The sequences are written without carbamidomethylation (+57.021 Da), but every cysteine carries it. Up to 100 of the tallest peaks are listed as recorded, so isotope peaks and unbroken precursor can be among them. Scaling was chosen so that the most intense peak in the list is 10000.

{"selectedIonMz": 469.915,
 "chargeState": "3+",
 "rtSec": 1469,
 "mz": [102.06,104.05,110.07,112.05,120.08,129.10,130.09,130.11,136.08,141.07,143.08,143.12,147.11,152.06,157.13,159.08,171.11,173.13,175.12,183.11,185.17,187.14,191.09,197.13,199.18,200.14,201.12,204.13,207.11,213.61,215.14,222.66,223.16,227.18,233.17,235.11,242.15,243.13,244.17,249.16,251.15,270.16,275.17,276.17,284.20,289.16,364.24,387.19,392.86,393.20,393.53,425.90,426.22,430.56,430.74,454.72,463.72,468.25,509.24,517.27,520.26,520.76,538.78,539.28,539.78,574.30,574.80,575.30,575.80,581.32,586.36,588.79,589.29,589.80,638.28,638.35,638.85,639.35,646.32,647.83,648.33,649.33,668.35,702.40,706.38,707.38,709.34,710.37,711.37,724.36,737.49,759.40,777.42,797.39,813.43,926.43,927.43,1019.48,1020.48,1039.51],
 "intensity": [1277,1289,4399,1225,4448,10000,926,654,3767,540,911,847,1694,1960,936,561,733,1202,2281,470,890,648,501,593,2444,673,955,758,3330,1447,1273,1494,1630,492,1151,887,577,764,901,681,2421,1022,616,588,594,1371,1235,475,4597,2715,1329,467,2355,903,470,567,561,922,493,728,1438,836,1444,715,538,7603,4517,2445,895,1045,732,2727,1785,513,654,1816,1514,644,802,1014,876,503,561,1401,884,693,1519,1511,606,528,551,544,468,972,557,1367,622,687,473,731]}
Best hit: IFKEMLENQAGK
P(correct): 0.99
Modified residues: none; Elemental formula: C62H102N16O19S; Monoisotopic mass: 1406.7228 Da; Matched intensity: 32%; Backbone bonds with an ion: 9 of 11; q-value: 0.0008
Identified fragments: 102.06: imm. E | 104.05: imm. M | 120.08: imm. F | 129.10: y1-H2O | 130.09: y1-NH3 | 130.11: y1-H2O M+1 | 147.11: y1 | 204.13: y2 | 233.17: a2 | 275.17: y3 | 517.27: y5 | 574.30: y10 2+ | 574.80: y10 2+ M+1 | 575.30: y10 2+ M+2 | 575.80: y10 2+ M+3 | 646.32: y6 | 647.83: y11 2+ | 648.33: y11 2+ M+1 | 759.40: y7 | 1019.48: y9 | 1020.48: y9 M+1

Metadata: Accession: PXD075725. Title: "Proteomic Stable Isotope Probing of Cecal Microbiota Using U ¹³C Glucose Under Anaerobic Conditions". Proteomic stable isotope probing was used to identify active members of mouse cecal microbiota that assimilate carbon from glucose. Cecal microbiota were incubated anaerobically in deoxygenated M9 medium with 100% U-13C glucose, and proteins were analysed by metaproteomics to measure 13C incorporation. The sample: organism: mouse cecal microbiota; treatment: 100% U-13C glucose labelling; medium: deoxygenated M9 medium with 0.3 g/L sodium thioglycolate; setting: anaerobic incubation. Proteins were proteolysed with trypsin. How were the spectra acquired? On Orbitrap Fusion Lumos, using HCD.